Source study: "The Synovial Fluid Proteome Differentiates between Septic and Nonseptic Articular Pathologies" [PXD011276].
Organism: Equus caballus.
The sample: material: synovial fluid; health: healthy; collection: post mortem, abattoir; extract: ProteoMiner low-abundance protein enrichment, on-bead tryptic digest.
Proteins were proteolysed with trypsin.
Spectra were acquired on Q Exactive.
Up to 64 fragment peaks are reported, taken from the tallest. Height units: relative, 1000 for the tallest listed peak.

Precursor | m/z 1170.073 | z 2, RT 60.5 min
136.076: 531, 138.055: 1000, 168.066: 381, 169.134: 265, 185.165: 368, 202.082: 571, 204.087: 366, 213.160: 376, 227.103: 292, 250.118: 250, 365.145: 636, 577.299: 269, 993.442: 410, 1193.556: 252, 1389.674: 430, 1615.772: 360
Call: LVSNYFPEPVTVSWNC[+57.0215]DALK, probability 90%
Modified residues: carbamidomethylation on C16 | Share of listed intensity explained: 67% | Cleavages seen: 6 of 19 | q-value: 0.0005 | Source protein: Immunoglobulin heavy constant mu (IGHM, H9GZQ9) | Protein positions: 157-176 | Organism: Equus caballus | Specificity: one end was not made by the enzyme | Residues whose order the peaks leave open: L1-V2, S3-Y5, P7-E8, P9-V10, T11-V12, S13-K20
Ion assignments: Y immonium (136.076) | a2 (185.165) | internal SN (202.082) | b2 (213.160) | internal PE (227.103) | internal SNY (365.145) | b5 (577.299) | y8 (993.442) | y10 (1193.556) | y12 (1389.674) | y14 (1615.772)